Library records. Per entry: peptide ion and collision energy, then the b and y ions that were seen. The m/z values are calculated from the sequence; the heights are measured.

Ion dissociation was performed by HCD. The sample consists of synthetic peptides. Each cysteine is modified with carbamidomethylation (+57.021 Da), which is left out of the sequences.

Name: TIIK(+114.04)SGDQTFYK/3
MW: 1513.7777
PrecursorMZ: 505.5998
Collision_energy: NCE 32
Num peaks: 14
147.11 260 y(1)
215.14 470 b(2)
310.18 330 y(2)
328.22 10 b(3)
457.24 180 y(3)
558.29 210 y(4)
594.29 430 y(9)^2+
603.31 20 b(10)^2+
650.83 450 y(10)^2+
686.35 170 y(5)
801.38 80 y(6)
858.40 280 y(7)
945.43 999 y(8)
1187.57 110 y(9)

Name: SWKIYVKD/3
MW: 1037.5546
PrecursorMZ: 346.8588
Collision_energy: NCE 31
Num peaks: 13
134.04 110 y(1)
262.14 999 y(2)
262.64 20 y(4)^2+
274.12 150 b(2)
361.21 360 y(3)
383.23 150 y(6)^2+
402.21 50 b(3)
476.27 40 y(7)^2+
515.30 100 b(4)
524.27 350 y(4)
637.36 280 y(5)
765.45 130 y(6)
777.43 40 b(6)

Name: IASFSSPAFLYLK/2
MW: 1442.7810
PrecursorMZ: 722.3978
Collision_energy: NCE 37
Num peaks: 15
147.11 240 y(1)
185.13 999 b(2)
260.20 220 y(2)
272.16 400 b(3)
423.26 440 y(3)
426.25 100 y(7)^2+
536.34 300 y(4)
683.41 240 y(5)
754.45 80 y(6)
851.50 649 y(7)
938.53 260 y(8)
1025.57 490 y(9)
1172.64 100 y(10)
1259.67 150 y(11)
1330.70 100 y(12)

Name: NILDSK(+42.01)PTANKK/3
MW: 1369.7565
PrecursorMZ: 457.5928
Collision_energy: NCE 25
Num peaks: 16
147.11 20 y(1)
228.13 150 b(2)
329.70 50 y(6)^2+
341.22 20 b(3)
414.75 30 y(7)^2+
456.25 10 b(4)
458.27 190 y(8)^2+
460.29 20 y(4)
515.78 270 y(9)^2+
561.34 20 y(5)
572.32 999 y(10)^2+
628.86 40 y(11)^2+
658.39 320 y(6)
828.49 10 y(7)
915.53 30 y(8)
1030.55 10 y(9)

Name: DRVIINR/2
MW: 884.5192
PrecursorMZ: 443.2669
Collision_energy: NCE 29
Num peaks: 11
175.12 160 y(1)
272.14 100 b(2)
289.16 30 y(2)
371.20 20 b(3)
385.75 999 y(6)^2+
402.25 90 y(3)
484.29 100 b(4)
515.33 150 y(4)
597.37 100 b(5)
614.40 210 y(5)
711.41 110 b(6)

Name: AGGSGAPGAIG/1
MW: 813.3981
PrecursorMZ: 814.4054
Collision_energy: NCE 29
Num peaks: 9
260.16 10 y(3)
330.14 30 b(5)
401.18 90 b(6)
414.23 999 y(5)
485.27 30 y(6)
498.23 20 b(7)
555.25 30 b(8)
626.29 110 b(9)
739.37 60 b(10)

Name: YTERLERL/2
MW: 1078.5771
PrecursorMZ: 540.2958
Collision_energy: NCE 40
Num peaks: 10
132.10 361 y(1)
265.12 319 b(2)
288.20 389 y(2)
343.72 236 y(5)^2+
408.24 125 y(6)^2+
417.25 402 y(3)
474.75 999 b(7)^2+
530.33 624 y(4)
550.26 236 b(4)
792.39 652 b(6)

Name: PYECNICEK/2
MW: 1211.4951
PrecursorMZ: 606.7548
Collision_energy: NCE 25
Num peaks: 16
147.11 130 y(1)
261.12 420 b(2)
276.16 90 y(2)
390.17 190 b(3)
436.19 260 y(3)
549.27 60 y(4)
550.20 60 b(4)
558.23 140 y(8)^2+
663.31 100 y(5)
664.24 70 b(5)
777.32 160 b(6)
823.34 380 y(6)
937.35 60 b(7)
952.39 999 y(7)
1066.40 90 b(8)
1115.45 569 y(8)

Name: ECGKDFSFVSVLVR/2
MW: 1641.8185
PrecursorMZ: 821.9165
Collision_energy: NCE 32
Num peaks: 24
175.12 280 y(1)
274.19 100 y(2)
290.08 170 b(2)
347.10 40 b(3)
387.27 200 y(3)
475.20 40 b(4)
486.34 100 y(4)
573.37 470 y(5)
579.25 10 b(10)^2+
590.22 120 b(5)
648.87 110 y(11)^2+
672.44 300 y(6)
677.38 140 y(12)^2+
737.29 60 b(6)
757.40 170 y(13)^2+
819.51 410 y(7)
824.32 20 b(7)
906.54 749 y(8)
971.39 20 b(8)
1053.61 679 y(9)
1070.46 20 b(9)
1168.64 999 y(10)
1296.73 70 y(11)
1353.75 250 y(12)

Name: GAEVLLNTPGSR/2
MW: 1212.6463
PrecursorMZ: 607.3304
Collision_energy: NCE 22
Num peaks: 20
129.07 100 b(2)
175.12 20 y(1)
258.11 340 b(3)
262.15 20 y(2)
319.17 30 y(3)
357.18 460 b(4)
416.23 539 y(4)
429.25 30 y(8)^2+
470.26 589 b(5)
478.78 90 y(9)^2+
517.27 310 y(5)
543.30 100 y(10)^2+
583.34 440 b(6)
631.32 879 y(6)
697.39 90 b(7)
744.40 999 y(7)
798.44 190 b(8)
857.48 789 y(8)
956.55 170 y(9)
1085.59 20 y(10)

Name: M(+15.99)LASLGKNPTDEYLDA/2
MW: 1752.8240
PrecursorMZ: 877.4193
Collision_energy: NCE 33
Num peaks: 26
205.08 210 y(2)
261.13 999 b(2)
318.17 100 y(3)
332.16 799 b(3)
419.20 210 b(4)
481.23 30 y(4)
515.27 40 b(10)^2+
532.28 90 b(5)
572.79 110 b(11)^2+
589.30 30 b(6)
610.27 10 y(5)
637.31 200 b(12)^2+
717.40 70 b(7)
718.84 50 b(13)^2+
831.44 210 b(8)
923.40 90 y(8)
1029.54 40 b(10)
1037.44 10 y(9)
1144.57 70 b(11)
1165.54 20 y(10)
1222.56 80 y(11)
1273.61 170 b(12)
1335.64 20 y(12)
1422.67 50 y(13)
1436.67 50 b(13)
1493.71 20 y(14)